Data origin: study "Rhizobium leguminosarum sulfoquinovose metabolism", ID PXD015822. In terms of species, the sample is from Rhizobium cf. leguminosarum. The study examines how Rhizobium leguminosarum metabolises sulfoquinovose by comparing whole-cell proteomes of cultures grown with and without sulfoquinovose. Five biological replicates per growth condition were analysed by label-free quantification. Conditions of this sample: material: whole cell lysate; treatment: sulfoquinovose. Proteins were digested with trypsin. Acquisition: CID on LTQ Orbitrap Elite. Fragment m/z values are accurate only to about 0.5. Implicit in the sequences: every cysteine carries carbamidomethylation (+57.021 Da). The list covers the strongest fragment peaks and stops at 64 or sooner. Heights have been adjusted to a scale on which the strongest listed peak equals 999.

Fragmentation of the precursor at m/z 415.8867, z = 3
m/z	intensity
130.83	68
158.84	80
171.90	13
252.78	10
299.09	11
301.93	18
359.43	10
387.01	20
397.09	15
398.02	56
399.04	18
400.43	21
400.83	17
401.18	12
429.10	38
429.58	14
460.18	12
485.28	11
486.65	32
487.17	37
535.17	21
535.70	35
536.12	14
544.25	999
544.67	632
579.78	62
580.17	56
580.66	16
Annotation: 158.84 is b2, 429.10 is y7++, 486.65 is y8++, 535.17 is y9-H2O++, 544.25 is y9++, 579.78 is y10++
What it could be:
- SADDFIHSILK: 99%
Formula: C56H88N14O18
Calculated mass: 1244.6401 Da
Share of listed intensity explained: 53%
Bonds covered: 4 of 10
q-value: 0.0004
Order not shown by the fragments: F5-K11